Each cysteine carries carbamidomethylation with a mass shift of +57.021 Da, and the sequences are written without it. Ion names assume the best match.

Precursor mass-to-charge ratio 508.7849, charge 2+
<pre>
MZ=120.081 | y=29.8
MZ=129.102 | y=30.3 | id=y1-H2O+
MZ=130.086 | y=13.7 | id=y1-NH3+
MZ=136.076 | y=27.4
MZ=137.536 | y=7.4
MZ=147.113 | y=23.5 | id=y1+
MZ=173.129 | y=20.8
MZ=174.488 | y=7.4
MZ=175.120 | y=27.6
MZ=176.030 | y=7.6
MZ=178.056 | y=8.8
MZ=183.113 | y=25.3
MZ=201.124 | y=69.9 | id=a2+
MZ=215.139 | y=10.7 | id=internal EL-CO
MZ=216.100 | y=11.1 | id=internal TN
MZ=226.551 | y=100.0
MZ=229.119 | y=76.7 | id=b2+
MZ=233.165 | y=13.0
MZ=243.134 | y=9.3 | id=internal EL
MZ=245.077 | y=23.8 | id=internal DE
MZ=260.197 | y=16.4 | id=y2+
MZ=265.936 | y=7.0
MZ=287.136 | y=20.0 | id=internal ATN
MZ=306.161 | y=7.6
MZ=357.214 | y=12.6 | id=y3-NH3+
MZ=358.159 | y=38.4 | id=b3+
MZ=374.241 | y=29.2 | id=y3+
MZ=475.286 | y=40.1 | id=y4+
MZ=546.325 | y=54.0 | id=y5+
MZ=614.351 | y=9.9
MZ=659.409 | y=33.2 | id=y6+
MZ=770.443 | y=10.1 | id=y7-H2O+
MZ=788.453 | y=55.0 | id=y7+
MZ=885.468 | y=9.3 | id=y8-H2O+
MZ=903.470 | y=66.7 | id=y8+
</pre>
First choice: LDELATNLK (99%)
Formula: C44H77N11O16
Theoretical neutral mass: 1015.5550 Da
Error: +0.3 ppm
Bond coverage: 8 of 8
Protein: MICOS complex subunit MIC60 (FOMPIDRAFT_1023149, S8EEK0)
Location: 470-478
Order not shown by the fragments: none

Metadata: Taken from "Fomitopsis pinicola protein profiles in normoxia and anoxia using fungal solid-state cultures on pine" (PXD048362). organism=Fomitopsis pinicola. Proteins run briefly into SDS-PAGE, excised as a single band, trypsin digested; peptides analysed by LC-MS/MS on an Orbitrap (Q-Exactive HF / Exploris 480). Digestion of the proteins employed trypsin. Spectra were acquired on Orbitrap Exploris 480.